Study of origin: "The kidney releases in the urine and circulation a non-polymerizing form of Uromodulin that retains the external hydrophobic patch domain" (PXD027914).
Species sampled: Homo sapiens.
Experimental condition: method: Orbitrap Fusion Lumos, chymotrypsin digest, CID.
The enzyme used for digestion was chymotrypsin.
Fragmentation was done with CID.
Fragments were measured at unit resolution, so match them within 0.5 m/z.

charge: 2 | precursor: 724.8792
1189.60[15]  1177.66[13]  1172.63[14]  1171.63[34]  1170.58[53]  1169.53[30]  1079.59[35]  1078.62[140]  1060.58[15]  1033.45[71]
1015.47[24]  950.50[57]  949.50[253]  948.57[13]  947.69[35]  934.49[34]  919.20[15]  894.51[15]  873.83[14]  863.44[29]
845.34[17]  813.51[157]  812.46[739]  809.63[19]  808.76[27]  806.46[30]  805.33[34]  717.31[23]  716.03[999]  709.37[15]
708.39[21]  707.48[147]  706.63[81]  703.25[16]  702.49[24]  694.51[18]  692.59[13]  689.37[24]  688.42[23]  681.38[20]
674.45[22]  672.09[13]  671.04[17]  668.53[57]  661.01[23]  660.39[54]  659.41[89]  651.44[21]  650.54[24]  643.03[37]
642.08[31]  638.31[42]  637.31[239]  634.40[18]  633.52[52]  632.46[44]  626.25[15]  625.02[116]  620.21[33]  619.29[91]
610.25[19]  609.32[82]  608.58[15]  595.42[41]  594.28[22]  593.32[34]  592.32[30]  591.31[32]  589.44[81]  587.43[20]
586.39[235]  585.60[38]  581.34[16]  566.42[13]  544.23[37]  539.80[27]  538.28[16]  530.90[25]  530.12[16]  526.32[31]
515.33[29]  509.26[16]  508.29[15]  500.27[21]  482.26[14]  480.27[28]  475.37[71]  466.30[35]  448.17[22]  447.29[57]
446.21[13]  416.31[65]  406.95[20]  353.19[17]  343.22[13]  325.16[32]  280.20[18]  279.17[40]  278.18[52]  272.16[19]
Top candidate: EAAVEHPEAVRQL (0.99)
Calculated monoisotopic mass: 1447.7419 Da
Error: +1.3 ppm
Cleavages seen: 9 of 12
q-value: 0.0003
Organism: Homo sapiens
Neutral mass: 1447.744 Da
Specificity: one end was not made by the enzyme
Peak annotations: p-H2O^2 716.03, y7 812.46, y8 949.50, b6 637.31, y5 586.39, y7+i 813.51, y9 1078.62, y11^2 625.02, b6-H2O 619.29, b12^2 659.41, a6 609.32, y10^2 589.44, b10 1033.45, y3 416.31, y8+i 950.50, b6+i 638.31, y9+i 1079.59, b9 934.49, b6-H2O+i 620.21, b8 863.44, y4 515.33, y9^2 539.80, b10-H2O 1015.47, b5 500.27, y5+i 587.43